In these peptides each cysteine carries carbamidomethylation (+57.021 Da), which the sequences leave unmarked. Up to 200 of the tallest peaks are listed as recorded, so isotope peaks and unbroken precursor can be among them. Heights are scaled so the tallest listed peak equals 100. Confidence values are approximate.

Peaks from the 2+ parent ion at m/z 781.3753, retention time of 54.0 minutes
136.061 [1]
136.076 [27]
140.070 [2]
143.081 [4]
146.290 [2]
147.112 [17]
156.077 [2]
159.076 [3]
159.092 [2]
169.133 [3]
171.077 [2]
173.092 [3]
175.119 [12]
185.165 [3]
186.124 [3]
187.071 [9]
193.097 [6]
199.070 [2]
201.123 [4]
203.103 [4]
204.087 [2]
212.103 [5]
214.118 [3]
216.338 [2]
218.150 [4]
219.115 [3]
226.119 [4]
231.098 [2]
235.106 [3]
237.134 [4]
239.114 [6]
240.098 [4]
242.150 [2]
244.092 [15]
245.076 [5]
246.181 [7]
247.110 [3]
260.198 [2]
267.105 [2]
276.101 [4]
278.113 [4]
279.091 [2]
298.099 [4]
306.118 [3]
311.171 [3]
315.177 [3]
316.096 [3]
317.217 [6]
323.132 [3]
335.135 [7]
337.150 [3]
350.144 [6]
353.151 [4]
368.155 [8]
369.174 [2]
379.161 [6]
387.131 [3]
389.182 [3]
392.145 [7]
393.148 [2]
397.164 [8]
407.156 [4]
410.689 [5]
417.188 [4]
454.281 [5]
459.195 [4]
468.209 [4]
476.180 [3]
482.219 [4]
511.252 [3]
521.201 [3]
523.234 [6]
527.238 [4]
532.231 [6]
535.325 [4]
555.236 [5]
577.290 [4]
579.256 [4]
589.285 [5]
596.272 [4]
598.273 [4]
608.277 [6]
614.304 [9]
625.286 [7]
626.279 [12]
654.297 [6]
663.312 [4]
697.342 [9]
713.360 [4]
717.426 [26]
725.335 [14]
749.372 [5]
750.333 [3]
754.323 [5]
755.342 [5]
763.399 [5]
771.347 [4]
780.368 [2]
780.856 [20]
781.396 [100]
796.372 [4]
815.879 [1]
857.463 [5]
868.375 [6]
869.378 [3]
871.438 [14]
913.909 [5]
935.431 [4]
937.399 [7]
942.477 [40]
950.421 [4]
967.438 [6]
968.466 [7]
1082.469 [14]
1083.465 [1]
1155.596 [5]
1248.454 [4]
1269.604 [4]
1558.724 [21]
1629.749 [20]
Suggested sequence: DAGYNVAGTVCHVAK (very strong, 99%)
Modified residues: only the fixed ones | Elemental formula: C66H104N20O22S | Calculated monoisotopic mass: 1560.7355 Da | Precursor error: +0.4 ppm | Matched intensity: 24% | Bonds covered: 11 of 14 | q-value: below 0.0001 | Source protein: Dehydrogenase/reductase SDR family member 4 (g.16369, A0A1B6F9X4) | Protein positions: 91-105 | Neutral mass: 1560.736 Da
Fragment ions:
136.076  immonium Y
147.112  y1
159.076  a2
187.071  b2
201.123  y2-NH3
218.150  y2
244.092  b3
317.217  y3
335.135  int GYN
379.161  a4
397.164  int VCH
407.156  b4
454.281  y4
521.201  b5
614.304  y5
871.438  y8
942.477  y9
1155.596  y11

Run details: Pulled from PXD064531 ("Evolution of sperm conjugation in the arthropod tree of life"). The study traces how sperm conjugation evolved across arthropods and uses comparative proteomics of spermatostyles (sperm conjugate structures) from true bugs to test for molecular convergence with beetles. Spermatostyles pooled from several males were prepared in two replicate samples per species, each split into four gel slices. The sample: organism: Cuerna striata; material: spermatostyles (pooled from several males); extract: SDS-PAGE gel slice, in-gel tryptic digest; fraction: gel slice 4. Enzyme: trypsin. The instrument used was Orbitrap Fusion Lumos.